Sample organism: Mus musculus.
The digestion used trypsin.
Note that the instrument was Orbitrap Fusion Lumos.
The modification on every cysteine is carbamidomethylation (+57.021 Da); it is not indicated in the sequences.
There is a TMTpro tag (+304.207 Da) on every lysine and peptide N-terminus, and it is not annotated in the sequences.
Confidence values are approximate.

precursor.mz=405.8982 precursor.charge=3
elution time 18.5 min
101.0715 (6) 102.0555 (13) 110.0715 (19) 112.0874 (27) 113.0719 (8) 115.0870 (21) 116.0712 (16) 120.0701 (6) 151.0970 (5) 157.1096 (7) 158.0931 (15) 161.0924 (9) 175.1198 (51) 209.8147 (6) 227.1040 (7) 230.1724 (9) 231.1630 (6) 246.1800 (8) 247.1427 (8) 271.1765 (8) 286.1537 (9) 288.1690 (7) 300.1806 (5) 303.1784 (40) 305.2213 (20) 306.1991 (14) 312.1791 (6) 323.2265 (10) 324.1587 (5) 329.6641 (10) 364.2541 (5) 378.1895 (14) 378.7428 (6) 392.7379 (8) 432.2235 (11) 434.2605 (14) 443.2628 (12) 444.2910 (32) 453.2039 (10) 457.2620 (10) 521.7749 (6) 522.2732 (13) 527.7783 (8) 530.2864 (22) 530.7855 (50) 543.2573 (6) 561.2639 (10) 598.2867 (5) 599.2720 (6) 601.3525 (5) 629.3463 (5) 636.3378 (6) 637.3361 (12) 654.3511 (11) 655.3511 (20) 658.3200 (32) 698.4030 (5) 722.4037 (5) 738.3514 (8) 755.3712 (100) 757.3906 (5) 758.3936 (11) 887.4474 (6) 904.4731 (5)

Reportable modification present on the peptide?
None.

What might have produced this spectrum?
1. RPPEEQR: 99%

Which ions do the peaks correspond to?
755.3712 = y6, 175.1198 = y1, 303.1784 = y2, 658.3200 = y5, 112.0874 = imm. R-NH3, 158.0931 = y1-NH3, 378.1895 = y6^2+, 102.0555 = imm. E, 432.2235 = y3, 561.2639 = y4, 329.6641 = y5^2+, 453.2039 = int. PPEE, 457.2620 = b5^2+, 286.1537 = y2-NH3, 392.7379 = b4^2+, 738.3514 = y6-NH3, 271.1765 = b2-NH3^2+, 157.1096 = y1-H2O, 101.0715 = imm. Q, 543.2573 = y4-H2O, 231.1630 = b1^2+, 324.1587 = int. PPE

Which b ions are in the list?
b1, b4 and b5.

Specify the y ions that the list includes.
y1, y2, y3, y4, y5 and y6.